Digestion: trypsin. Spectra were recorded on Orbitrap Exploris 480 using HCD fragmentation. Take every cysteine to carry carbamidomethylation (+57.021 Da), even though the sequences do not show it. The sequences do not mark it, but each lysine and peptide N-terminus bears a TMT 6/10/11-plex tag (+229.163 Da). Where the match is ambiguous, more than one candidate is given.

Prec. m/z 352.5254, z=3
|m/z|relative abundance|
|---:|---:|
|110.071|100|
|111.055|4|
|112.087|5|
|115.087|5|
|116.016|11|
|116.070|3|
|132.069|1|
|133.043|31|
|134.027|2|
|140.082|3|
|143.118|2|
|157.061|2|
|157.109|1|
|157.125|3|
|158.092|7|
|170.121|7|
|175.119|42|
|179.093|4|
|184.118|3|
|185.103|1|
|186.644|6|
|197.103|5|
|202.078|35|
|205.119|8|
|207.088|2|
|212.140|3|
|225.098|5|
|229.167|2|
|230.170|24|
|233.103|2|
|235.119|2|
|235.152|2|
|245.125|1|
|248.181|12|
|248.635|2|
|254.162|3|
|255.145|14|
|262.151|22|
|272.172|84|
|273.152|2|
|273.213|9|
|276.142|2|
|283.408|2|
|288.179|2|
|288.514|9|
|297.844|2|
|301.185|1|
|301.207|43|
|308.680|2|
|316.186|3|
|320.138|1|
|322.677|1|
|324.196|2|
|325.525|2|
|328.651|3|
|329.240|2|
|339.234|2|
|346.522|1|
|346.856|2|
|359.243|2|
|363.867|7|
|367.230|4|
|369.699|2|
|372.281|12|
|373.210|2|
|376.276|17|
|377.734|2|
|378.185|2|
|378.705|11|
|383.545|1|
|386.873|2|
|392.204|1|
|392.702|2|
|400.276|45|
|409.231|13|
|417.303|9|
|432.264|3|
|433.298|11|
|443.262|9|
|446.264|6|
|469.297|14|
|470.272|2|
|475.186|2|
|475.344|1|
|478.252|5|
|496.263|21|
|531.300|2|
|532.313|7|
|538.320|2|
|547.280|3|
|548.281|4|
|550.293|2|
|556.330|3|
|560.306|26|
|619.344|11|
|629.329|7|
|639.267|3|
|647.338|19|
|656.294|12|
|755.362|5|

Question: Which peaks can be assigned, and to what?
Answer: 175.119 is y1 +R, 272.172 is y2 +P, 409.231 is y3 +H, 205.119 is y3 2+, 496.263 is y4 +S, 248.635 is y4 2+, 656.294 is y5 +C, 328.651 is y5 2+, 755.362 is y6 +V, 378.185 is y6 2+, 301.207 is b1 +A, 400.276 is b2 +V, 560.306 is b3 +C, 647.338 is b4 +S, 392.702 is b5 2+ +H, 157.109 is y1-H2O, 158.092 is y1-NH3, 254.162 is y2-H2O, 255.145 is y2-NH3, 392.204 is y3-NH3, 478.252 is y4-H2O, 639.267 is y5-NH3, 320.138 is y5-NH3 2+, 629.329 is b4-H2O, 273.213 is a1, 372.281 is a2, 532.313 is a3, 619.344 is a4, 346.522 is p-H2O 3+, 197.103 is int(SH-CO), 207.088 is int(SH-H2O), 225.098 is int(SH), 235.119 is int(HP), 110.071 is Imm-H, 112.087 is Imm-R-NH3, 133.043 is Imm-C(cam), 230.170 is cleaved tag

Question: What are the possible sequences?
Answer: AVCSHPR (high, 99%)

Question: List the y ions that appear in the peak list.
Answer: y1, y2, y3, y4, y5 and y6.

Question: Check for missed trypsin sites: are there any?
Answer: No.

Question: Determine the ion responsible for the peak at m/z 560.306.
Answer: The ion at m/z 560.306 is b3, corresponding to the first 3 residues (AVC), charge 1+.

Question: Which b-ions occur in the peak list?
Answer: b1, b2, b3, b4 and b5.